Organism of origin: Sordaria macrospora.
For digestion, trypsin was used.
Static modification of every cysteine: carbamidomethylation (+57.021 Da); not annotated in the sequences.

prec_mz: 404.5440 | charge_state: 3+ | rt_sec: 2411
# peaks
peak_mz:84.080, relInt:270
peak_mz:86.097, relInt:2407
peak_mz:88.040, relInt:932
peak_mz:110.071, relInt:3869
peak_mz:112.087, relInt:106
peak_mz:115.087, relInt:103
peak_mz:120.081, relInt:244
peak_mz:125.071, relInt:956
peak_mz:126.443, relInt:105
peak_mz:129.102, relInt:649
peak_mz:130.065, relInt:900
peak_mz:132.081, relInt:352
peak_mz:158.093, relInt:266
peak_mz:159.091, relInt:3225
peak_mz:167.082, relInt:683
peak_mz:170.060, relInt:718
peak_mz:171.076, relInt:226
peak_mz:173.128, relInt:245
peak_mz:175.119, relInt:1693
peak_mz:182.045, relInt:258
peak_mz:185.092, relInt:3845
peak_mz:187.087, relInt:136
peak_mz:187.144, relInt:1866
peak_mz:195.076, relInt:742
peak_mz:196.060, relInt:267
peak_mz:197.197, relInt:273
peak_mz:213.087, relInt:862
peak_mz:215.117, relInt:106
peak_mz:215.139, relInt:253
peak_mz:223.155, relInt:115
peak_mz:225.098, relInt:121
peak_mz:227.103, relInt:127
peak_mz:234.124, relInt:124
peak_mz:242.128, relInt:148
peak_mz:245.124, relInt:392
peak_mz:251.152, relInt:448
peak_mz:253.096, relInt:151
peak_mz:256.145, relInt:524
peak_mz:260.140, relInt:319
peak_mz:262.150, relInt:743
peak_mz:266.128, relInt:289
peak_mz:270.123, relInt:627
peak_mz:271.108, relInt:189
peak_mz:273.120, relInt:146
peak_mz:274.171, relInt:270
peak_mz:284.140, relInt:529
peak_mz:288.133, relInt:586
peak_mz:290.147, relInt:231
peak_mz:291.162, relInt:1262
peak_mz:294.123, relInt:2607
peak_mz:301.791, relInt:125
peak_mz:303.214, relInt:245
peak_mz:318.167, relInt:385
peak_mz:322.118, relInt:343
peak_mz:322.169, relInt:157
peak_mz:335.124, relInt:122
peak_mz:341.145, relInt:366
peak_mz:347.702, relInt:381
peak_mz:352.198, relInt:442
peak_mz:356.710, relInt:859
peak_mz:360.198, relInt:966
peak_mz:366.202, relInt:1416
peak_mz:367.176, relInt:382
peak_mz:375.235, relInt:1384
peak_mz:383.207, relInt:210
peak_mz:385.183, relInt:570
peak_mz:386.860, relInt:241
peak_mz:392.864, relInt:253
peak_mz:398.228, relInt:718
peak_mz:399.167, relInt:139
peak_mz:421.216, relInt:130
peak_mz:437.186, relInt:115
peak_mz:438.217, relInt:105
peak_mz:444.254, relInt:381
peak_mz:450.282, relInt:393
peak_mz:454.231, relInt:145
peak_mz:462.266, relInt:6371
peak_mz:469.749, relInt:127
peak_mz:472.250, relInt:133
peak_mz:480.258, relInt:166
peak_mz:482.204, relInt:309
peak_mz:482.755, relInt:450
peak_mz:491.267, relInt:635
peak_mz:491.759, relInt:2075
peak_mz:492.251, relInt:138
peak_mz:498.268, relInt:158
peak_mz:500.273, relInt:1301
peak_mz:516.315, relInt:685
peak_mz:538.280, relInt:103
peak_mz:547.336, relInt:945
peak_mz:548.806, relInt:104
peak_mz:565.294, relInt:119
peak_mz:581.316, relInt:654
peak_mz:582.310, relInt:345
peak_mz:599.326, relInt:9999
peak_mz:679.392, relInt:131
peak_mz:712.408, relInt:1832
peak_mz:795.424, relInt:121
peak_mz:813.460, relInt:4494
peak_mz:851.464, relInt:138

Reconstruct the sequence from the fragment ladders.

The neutral mass calculated from the precursor m/z 404.5440 and charge 3+ is 1210.610 Da.

Stepping through the y ions from the C-terminus, beginning from water plus a proton (19.018):
y1 175.119: +156.101 = R
y2 262.150: +87.031 = S
y3 375.235: +113.085 = L/I
y4 462.266: +87.031 = S
y5 599.326: +137.060 = H
y6 712.408: +113.082 = L/I
y7 813.460: +101.052 = T
Spacing between the final y ion and MH+: 398.16 = unidentified residues

b series, read from the N-terminus, beginning at a proton (1.007):
b2 213.087: +212.080 = a gap, perhaps D + P
b3 399.167: +186.080 = W

Sequence with mass gaps: <gap 212.080>WTLHSLSR. L stands for leucine or isoleucine, which have the same mass.

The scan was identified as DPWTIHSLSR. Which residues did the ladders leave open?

212.080 = DP (calculated 212.080)
Its calculated mass is 1210.609 Da, and the precursor gives 1210.610.

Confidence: near certain, 99%
Ion assignments: 175.119 (y1), 262.150 (y2), 375.235 (y3), 462.266 (y4), 599.326 (y5), 712.408 (y6), 356.710 (y6++), 813.460 (y7), 500.273 (y8++), 548.806 (y9++), 366.202 (y9+++), 213.087 (b2), 399.167 (b3), 158.093 (y1-NH3), 245.124 (y2-NH3), 444.254 (y4-H2O), 581.316 (y5-H2O), 291.162 (y5-H2O++), 347.702 (y6-H2O++), 398.228 (y7-H2O++), 491.267 (y8-H2O++), 491.759 (y8-NH3++), 195.076 (b2-H2O), 482.204 (b4-H2O), 88.040 (a1), 185.092 (a2), 187.144 (internal TI-CO), 215.139 (internal TI), 223.155 (internal IH-CO), 225.098 (internal HS), 251.152 (internal IH), 256.145 (internal PW-CO), 260.140 (internal WT-CO), 270.123 (internal WT-H2O), 284.140 (internal PW), 288.133 (internal WT), 352.198 (internal TIH), 498.268 (internal PWTI), 538.280 (internal WTIH), 86.097 (L/I immonium), 110.071 (H immonium), 112.087 (R-NH3 immonium), 159.091 (W immonium)